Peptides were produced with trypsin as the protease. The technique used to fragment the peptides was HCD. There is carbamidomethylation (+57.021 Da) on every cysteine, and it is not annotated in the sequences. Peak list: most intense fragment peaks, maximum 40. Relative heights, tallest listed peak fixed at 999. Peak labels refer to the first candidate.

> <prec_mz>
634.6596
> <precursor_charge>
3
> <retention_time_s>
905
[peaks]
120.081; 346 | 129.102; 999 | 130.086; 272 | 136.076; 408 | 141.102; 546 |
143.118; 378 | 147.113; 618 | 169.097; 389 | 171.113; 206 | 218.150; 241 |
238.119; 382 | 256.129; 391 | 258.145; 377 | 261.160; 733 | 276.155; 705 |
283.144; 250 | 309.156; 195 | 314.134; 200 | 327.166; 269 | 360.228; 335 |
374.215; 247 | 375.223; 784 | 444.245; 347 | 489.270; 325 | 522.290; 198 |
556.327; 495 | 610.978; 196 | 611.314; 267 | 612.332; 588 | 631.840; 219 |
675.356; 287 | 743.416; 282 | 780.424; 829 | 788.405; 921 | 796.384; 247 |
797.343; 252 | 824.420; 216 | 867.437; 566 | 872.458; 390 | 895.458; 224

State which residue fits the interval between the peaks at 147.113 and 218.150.
The peaks are 71.037 apart, matching alanine (A) with residue mass 71.037.

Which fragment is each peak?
[(147.113, "y1+"), (218.150, "y2+"), (444.245, "y4+"), (258.145, "y5++"), (612.332, "y6+"), (780.424, "y8+"), (895.458, "y9+"), (631.840, "y13++"), (675.356, "y14++"), (788.405, "y16++"), (867.437, "y18++"), (610.978, "y19+++"), (169.097, "b2+"), (256.129, "b3+"), (327.166, "b4+"), (129.102, "y1-H2O+"), (130.086, "y1-NH3+"), (238.119, "b3-H2O+"), (309.156, "b4-H2O+"), (141.102, "a2+"), (314.134, "int PES"), (611.314, "y19+++ M+1")]

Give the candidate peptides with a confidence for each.
#1 APSAPESPAAKDPAPAPEAK (0.99)